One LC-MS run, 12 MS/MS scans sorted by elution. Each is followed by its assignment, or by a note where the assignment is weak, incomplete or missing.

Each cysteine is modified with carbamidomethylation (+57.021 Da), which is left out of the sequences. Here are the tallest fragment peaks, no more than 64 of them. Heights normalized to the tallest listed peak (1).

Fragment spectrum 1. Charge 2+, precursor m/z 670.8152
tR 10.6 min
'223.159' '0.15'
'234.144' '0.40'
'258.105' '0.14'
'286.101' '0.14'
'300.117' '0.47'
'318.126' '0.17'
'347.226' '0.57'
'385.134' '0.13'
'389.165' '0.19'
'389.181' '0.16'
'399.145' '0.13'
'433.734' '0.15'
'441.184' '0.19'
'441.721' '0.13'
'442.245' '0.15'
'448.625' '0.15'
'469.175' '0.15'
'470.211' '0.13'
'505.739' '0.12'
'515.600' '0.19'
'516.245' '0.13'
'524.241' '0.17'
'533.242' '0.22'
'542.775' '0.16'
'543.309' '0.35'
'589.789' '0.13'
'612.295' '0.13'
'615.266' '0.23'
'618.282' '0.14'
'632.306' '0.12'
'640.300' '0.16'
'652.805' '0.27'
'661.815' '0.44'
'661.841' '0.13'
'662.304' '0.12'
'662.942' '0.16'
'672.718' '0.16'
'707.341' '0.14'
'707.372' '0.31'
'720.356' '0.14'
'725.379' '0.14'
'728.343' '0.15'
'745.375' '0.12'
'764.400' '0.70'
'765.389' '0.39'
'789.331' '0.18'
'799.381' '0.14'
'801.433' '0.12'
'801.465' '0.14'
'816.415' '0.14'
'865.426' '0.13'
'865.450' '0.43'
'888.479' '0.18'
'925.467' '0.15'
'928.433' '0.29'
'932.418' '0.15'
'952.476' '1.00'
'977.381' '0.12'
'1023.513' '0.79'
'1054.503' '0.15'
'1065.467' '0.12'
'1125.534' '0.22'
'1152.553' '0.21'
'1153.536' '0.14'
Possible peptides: no confident match

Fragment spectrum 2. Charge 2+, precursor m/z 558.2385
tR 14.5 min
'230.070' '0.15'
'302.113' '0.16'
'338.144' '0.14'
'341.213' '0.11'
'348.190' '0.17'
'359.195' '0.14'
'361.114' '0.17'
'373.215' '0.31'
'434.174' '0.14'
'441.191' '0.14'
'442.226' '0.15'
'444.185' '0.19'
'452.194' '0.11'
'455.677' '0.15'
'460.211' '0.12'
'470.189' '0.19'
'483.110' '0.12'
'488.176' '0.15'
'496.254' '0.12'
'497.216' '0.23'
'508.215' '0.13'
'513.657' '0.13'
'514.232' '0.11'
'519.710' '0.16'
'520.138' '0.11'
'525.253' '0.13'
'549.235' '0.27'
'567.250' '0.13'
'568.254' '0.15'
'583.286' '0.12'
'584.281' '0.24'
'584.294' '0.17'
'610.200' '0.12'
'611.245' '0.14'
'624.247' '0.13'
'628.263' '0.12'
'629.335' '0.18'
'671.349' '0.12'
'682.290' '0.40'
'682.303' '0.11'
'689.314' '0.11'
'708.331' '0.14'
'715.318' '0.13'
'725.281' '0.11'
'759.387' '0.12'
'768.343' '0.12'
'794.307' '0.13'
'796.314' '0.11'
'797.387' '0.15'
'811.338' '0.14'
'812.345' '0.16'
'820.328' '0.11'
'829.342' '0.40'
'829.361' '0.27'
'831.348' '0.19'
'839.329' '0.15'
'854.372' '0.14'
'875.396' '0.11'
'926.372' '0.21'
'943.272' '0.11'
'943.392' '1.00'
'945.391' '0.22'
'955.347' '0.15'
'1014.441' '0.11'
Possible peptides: no confident match

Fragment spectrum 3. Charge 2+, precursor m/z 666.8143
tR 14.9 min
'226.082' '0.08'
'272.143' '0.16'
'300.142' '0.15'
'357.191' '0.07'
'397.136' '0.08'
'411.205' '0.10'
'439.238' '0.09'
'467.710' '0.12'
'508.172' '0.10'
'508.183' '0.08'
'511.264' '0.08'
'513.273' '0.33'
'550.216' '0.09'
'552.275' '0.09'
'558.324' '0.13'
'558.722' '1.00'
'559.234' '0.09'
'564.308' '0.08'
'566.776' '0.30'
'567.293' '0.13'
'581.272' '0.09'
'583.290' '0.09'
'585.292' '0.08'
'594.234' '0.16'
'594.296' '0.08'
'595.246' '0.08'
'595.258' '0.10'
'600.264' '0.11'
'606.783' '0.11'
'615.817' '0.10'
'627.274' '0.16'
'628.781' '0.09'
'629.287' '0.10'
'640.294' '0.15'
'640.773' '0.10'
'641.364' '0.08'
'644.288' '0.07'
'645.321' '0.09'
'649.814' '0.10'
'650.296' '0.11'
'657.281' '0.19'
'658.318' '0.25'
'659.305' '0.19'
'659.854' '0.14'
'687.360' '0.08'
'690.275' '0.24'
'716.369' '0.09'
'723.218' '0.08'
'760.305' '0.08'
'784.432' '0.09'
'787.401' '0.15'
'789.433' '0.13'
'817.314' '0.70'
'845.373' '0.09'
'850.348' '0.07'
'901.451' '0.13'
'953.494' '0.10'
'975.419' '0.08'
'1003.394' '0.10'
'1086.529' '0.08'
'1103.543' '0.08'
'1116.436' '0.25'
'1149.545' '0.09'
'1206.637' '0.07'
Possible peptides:
1) SNTENLSQHFR [toss-up]
Ion assignments: {"p-17(2+)": 658.318, "b6": 659.305, "y7": 901.451}

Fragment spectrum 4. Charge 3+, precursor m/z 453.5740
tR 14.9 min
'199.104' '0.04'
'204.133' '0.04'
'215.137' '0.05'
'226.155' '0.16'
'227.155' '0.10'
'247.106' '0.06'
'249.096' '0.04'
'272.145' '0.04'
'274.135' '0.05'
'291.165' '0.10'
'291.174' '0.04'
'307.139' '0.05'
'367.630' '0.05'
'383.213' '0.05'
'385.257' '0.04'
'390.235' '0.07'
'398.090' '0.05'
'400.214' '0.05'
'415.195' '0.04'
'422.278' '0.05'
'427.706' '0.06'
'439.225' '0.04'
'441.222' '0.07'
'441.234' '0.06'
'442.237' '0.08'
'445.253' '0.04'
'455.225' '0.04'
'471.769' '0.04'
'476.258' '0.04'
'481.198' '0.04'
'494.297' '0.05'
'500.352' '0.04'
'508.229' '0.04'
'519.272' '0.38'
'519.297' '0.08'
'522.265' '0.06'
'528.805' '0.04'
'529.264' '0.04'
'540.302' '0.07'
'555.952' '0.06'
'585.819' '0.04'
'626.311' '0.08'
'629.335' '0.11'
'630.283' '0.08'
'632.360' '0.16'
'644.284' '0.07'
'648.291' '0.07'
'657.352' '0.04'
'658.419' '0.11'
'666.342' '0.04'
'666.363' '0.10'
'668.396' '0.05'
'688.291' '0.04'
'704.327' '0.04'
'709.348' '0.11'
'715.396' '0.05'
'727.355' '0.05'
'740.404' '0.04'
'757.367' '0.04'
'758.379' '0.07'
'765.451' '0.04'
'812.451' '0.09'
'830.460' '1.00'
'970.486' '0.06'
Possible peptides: no reliable match

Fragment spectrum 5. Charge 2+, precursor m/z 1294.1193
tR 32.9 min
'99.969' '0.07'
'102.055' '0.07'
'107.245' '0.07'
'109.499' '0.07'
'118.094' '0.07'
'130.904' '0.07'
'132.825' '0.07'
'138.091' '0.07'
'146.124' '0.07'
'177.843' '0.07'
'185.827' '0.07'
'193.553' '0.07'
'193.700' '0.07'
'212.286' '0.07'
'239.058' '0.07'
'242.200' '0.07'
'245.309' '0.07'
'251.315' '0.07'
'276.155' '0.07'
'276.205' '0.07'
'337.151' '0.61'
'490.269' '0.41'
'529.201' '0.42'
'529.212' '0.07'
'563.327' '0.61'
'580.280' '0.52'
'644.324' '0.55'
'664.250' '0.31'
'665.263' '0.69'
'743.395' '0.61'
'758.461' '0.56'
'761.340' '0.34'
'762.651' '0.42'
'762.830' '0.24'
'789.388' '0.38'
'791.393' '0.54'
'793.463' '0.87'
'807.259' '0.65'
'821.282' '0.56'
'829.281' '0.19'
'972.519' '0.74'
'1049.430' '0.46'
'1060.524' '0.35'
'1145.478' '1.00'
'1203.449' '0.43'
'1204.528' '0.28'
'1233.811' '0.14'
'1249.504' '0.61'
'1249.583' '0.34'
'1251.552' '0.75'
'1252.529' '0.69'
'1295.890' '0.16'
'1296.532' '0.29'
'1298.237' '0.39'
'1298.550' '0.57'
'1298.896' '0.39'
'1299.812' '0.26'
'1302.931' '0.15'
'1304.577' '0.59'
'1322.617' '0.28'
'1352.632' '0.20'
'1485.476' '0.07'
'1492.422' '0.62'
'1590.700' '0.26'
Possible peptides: no confident match

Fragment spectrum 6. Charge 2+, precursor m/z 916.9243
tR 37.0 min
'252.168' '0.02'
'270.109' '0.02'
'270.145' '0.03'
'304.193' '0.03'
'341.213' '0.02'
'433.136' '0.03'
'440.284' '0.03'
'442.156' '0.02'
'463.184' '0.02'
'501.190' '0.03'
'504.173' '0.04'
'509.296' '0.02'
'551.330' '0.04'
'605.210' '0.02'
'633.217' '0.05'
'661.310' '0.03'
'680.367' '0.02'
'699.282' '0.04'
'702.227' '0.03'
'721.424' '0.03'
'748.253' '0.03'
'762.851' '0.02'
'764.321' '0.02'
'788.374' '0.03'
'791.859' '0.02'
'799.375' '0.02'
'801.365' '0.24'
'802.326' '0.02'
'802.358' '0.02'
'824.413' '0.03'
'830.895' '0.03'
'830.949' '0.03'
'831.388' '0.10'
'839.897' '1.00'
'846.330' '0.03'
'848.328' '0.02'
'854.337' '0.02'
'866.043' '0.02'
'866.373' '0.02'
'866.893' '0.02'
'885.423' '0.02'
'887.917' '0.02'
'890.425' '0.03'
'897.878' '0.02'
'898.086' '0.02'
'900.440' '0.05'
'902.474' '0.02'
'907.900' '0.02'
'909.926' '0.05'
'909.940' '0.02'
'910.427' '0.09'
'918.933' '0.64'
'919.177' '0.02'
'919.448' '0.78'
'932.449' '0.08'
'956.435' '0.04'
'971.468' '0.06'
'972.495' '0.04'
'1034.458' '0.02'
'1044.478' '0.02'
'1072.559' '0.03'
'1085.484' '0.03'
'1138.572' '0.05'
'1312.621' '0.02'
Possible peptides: no peptide assigned

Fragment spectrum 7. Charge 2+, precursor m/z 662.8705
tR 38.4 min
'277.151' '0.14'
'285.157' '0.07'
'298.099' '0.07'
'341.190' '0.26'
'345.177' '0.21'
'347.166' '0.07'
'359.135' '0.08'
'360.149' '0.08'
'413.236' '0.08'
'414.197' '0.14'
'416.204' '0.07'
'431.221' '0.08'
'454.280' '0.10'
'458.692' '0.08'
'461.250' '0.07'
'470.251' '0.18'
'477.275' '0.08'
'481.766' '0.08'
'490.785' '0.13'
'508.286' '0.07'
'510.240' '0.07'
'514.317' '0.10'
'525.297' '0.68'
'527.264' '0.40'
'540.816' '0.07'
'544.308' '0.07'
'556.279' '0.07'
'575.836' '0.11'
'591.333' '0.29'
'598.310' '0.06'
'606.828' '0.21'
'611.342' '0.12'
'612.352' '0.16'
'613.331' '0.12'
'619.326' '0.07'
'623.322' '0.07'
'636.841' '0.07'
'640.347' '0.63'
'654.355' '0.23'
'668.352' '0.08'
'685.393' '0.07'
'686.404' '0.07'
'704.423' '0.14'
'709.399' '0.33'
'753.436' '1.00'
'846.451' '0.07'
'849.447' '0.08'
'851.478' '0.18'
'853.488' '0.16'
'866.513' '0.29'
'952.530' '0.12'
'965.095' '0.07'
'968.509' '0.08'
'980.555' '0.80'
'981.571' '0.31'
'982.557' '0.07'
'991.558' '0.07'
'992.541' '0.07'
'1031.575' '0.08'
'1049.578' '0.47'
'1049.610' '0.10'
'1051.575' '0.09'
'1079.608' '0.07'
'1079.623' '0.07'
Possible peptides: none found
Several fragments fit a peptide of similar m/z: IYPTFLHLHGK [z=2] - y3 341.190, y4 454.280, y5 591.333, y6 704.423, y8 952.530

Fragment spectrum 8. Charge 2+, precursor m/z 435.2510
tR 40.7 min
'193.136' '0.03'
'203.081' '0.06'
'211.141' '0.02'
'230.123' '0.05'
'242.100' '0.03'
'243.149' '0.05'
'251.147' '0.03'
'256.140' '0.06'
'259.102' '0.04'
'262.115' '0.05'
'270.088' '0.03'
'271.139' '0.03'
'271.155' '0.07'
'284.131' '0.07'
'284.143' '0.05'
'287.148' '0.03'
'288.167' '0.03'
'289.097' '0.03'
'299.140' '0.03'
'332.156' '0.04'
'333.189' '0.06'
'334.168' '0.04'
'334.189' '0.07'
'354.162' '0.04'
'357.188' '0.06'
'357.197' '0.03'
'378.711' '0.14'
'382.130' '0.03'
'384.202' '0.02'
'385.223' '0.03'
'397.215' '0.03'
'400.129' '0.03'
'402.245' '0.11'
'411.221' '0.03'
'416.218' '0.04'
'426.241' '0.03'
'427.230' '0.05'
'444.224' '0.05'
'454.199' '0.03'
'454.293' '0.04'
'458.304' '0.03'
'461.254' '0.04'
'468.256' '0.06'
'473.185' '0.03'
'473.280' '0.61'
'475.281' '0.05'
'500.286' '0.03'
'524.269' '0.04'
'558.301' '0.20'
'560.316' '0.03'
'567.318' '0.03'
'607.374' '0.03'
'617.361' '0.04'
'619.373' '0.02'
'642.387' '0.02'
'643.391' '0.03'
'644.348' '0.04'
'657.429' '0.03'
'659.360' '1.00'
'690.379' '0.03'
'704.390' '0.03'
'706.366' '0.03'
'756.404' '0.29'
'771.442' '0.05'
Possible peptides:
1) LPWAVAGR [likely]
Ion assignments: {"b2-18": 193.136, "b2": 211.141, "internal-WAV": 357.188, "y7(2+)": 378.711, "y4-17": 385.223, "b3": 397.215, "y4": 402.245, "p-18(2+)": 426.241, "b4": 468.256, "y5": 473.280, "b5": 567.318, "y6": 659.360, "y7": 756.404}

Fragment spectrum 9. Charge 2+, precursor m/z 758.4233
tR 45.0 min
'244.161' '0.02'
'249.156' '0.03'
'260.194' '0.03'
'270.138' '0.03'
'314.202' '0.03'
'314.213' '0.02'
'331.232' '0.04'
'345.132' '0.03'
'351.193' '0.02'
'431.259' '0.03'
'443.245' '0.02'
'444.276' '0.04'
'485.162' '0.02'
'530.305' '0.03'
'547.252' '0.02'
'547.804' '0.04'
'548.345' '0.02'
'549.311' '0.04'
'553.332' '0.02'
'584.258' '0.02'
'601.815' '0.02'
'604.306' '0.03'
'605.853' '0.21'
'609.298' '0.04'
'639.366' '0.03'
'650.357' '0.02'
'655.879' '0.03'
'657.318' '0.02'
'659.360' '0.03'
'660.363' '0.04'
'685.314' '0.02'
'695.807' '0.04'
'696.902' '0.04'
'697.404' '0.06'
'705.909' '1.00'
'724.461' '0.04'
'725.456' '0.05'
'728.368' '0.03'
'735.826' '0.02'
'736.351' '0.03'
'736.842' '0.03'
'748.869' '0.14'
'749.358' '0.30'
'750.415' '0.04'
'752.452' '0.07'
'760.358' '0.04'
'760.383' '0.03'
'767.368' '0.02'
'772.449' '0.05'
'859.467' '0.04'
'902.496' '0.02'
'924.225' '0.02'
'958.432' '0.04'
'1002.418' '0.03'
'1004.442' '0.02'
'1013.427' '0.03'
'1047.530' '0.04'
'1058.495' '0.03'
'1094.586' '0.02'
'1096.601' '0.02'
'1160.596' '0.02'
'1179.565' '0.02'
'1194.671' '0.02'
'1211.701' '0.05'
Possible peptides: no confident match

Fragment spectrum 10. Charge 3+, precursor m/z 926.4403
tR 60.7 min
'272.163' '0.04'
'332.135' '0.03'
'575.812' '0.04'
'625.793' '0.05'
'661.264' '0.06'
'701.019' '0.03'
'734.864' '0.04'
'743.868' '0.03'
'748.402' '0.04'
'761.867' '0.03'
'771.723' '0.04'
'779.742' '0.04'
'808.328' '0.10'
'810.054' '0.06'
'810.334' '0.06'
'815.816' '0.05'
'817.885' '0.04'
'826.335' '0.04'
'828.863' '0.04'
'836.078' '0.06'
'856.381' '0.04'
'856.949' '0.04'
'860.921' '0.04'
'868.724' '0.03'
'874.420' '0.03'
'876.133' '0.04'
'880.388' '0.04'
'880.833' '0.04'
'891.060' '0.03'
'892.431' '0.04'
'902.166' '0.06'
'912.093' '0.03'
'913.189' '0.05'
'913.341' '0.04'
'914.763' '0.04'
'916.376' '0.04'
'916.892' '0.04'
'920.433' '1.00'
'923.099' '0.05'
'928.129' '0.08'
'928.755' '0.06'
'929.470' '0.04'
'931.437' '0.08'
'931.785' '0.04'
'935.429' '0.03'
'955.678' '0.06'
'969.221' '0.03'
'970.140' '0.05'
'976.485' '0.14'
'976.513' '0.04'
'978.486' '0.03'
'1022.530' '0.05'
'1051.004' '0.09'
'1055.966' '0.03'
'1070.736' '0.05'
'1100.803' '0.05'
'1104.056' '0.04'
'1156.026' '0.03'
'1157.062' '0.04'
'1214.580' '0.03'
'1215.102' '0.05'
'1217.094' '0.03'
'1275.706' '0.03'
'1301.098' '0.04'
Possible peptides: not identified

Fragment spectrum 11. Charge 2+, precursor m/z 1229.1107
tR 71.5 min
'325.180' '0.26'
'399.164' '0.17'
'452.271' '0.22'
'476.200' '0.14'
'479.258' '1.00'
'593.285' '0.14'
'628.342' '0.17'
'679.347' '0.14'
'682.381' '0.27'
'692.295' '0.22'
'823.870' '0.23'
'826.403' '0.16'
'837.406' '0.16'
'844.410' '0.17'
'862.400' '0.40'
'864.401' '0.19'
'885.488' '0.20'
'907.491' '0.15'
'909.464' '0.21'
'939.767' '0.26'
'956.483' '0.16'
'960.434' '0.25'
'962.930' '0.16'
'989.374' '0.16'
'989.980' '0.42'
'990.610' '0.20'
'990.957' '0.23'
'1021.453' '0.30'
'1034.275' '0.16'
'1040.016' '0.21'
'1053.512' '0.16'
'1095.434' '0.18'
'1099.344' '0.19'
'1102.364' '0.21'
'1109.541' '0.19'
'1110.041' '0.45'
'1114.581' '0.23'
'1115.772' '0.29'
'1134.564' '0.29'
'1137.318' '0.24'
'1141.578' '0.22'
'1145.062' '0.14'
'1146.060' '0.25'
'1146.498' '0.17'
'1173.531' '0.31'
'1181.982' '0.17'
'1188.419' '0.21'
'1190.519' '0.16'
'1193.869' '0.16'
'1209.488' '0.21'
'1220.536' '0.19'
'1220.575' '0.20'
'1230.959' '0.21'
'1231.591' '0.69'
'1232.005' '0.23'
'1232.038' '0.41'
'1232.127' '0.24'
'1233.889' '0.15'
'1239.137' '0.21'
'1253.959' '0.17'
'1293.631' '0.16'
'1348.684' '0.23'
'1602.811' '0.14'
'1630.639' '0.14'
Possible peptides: unidentified

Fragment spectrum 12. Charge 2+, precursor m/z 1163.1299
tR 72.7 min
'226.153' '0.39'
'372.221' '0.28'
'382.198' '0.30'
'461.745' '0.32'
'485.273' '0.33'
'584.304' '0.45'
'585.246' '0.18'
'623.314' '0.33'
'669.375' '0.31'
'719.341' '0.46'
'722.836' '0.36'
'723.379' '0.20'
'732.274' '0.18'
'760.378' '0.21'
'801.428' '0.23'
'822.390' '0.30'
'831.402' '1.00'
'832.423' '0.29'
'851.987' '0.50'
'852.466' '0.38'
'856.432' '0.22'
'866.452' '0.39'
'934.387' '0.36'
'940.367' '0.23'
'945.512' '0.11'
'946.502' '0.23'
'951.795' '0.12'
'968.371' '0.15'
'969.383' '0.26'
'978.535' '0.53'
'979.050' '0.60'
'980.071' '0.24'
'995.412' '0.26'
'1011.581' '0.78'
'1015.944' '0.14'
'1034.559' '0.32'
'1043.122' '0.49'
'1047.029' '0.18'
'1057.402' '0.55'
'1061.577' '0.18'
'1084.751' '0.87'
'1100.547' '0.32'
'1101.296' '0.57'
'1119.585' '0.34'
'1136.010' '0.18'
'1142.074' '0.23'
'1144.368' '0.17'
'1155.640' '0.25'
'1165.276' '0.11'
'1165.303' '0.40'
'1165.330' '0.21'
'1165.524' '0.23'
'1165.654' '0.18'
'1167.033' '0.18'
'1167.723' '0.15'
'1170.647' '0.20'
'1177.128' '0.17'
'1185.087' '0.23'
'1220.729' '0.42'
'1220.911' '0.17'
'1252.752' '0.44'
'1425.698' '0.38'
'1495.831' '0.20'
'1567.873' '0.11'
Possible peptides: no confident match

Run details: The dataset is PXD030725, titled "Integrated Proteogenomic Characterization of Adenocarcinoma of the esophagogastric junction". Sample species: Homo sapiens. Proteins were cut into peptides with trypsin. Analysis was carried out on autoflex.